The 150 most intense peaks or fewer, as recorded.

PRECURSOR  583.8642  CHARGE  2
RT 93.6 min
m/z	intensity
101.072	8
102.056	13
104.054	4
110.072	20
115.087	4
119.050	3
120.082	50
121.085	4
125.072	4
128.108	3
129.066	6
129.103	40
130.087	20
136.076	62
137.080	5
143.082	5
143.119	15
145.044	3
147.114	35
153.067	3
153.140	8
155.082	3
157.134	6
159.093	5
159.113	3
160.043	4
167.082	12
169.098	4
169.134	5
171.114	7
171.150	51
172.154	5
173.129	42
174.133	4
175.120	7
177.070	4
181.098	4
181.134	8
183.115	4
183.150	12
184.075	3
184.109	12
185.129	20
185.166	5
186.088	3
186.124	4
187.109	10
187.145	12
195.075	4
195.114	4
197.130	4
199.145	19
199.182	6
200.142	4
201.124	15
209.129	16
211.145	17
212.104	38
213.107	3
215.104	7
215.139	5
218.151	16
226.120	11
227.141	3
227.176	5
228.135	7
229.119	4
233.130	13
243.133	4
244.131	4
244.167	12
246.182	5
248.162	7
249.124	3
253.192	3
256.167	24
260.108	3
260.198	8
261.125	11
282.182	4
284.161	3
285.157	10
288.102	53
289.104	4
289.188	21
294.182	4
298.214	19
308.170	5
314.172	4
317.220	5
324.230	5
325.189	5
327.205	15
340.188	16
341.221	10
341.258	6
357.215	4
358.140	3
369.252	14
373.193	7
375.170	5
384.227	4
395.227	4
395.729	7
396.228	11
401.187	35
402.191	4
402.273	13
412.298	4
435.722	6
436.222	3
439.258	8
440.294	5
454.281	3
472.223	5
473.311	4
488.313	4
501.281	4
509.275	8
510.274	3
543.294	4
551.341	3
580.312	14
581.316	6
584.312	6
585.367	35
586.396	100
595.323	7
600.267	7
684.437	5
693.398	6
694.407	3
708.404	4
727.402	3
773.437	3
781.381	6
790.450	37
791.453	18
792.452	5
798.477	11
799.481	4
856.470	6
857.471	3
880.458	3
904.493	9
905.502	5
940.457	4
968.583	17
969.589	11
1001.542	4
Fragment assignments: E immonium (102.056); y1-H2O (129.103); y1-NH3 (130.087); y1 (147.114); a2 (171.150); a2 M+1 (172.154); b2-H2O (181.134); b2 (199.145); y2 (246.182); b3 (256.167); a4 (341.258); y3-H2O (357.215); b4 (369.252); y4 (488.313); y6 (684.437); y7 (798.477); y7 M+1 (799.481); y9 (968.583); y9 M+1 (969.589)
Proposed peptide: VVGINVPLEVK
Confidence: almost certain, 99%
Formula: C54H95N13O15
Calculated mass: 1165.7071 Da
Bond coverage: 7 of 10
Neutral mass: 1165.714 Da
Residues whose order the peaks leave open: V6-P7, L8-E9
Likely co-fragmented peptide: YPNPLANFTK (2+, m/z 582.81): y2 (248.162); b2 (261.125); b3 (375.170); b4 (472.223); y4 (509.275); y5 (580.312); y6 (693.398); y7 (790.450); y8 (904.493); y9 (1001.542)

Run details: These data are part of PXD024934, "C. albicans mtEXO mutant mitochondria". The sample was prepared from Candida albicans. The sample: material: isolated mitochondria; extract: FASP trypsin digest. For digestion, trypsin was used. MS/MS on LTQ Orbitrap Elite, fragmentation by HCD.